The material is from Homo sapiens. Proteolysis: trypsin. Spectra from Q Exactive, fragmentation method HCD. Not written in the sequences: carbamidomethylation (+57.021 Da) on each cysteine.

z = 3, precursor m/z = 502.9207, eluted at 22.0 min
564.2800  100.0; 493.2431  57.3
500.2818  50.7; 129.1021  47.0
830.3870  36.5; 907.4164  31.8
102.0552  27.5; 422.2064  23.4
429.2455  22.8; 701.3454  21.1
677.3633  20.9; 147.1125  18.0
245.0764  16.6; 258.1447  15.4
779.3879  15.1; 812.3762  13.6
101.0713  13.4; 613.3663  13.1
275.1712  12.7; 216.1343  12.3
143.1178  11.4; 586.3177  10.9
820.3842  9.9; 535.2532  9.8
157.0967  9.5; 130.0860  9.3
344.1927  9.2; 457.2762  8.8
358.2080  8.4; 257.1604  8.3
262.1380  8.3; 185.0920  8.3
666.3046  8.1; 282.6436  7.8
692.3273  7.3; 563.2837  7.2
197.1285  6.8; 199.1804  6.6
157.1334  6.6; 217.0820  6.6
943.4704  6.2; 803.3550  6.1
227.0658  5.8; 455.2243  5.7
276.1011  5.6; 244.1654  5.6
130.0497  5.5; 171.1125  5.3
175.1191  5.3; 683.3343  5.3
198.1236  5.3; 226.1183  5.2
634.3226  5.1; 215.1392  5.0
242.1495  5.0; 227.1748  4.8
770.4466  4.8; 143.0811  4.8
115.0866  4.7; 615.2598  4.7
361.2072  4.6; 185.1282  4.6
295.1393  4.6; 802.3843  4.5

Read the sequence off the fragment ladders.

Neutral mass 1505.740 Da (precursor m/z 502.9207, 3+).

y ions read from the C-terminal end; the starting point is water plus a proton (19.018):
y1 147.1125: +128.0947 = K
y2 275.1712: +128.0587 = Q
y3 422.2064: +147.0352 = M(+15.99)
y4 493.2431: +71.0367 = A
y5 564.2800: +71.0369 = A
y6 677.3633: +113.0833 = L/I
Mass difference, last y ion to MH+: 829.38 = a gap of unknown composition

b series from the N-terminal end, starting value H+ (1.007):
b2 216.1343: +215.1270 = a gap, perhaps K + S
b3 344.1927: +128.0584 = Q
b4 457.2762: +113.0835 = L/I
b5 586.3177: +129.0415 = E
b6 701.3454: +115.0277 = D
b7 830.3870: +129.0416 = E
b8 943.4704: +113.0834 = L/I

Sequence with mass gaps: <gap 215.1270>QLEDELAAM(+15.99)QK. Leu and Ile weigh the same, so both are written L.

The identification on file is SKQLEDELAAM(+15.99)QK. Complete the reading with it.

Gap 215.1270 -> SK (215.127)
Its calculated mass is 1505.740 Da, and the precursor gives 1505.740.

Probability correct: 99%
Assignments: 101.0713 Imm-Q, 102.0552 Imm-E, 115.0866 int AA-CO, 129.1021 y1-H2O, 130.0860 y1-NH3, 143.0811 int AA, 147.1125 y1, 157.1334 int LA-CO, 185.1282 int LA, 198.1236 b2-H2O, 216.1343 b2, 217.0820 int ED-CO, 227.0658 int ED-H2O, 242.1495 int QL, 245.0764 int ED, 257.1604 y2-H2O, 258.1447 y2-NH3, 275.1712 y2, 276.1011 int M(+15.99)Q, 282.6436 y5++, 344.1927 b3, 358.2080 y3-CH4SO, 422.2064 y3, 429.2455 y4-CH4SO, 457.2762 b4, 493.2431 y4, 500.2818 y5-CH4SO, 564.2800 y5, 586.3177 b5, 613.3663 y6-CH4SO, 677.3633 y6, 683.3343 b6-H2O, 701.3454 b6, 812.3762 b7-H2O, 830.3870 b7, 943.4704 b8